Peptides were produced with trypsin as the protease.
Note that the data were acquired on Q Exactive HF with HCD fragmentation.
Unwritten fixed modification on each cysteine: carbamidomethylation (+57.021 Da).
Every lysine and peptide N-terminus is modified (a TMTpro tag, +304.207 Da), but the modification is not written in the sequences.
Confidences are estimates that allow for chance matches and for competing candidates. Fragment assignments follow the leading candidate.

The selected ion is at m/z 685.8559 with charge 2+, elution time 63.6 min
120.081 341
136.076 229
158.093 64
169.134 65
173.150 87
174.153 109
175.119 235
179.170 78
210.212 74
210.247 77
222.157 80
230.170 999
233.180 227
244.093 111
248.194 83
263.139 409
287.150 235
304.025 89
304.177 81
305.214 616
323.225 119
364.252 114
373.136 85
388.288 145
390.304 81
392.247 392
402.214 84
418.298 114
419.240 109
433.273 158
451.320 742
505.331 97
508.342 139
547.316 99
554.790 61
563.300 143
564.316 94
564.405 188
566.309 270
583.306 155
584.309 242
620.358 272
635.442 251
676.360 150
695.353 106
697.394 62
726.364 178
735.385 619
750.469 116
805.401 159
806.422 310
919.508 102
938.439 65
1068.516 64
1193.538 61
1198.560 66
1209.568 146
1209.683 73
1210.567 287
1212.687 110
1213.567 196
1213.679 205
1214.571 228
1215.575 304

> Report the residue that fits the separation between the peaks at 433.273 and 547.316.
It works out to 114.043, which fits asparagine (N) (residue mass 114.043).

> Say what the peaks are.
y2 +PF: 263.139
y3 +R: 419.240
y4 +F: 566.309
y5 +E: 695.353
y7 +NE: 938.439
b1 +Q: 433.273
b2 +N: 547.316
b3 +E: 676.360
b4 +E: 805.401
b6 2+ +FR: 554.790
y3-NH3: 402.214
imm F: 120.081
whole tag: 305.214

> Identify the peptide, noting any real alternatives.
#1 QNEEFRPF [99%]

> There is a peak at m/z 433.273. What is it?
The peak at m/z 433.273 is b1: the first residue (Q), charge 1+.

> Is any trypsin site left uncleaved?
It has none.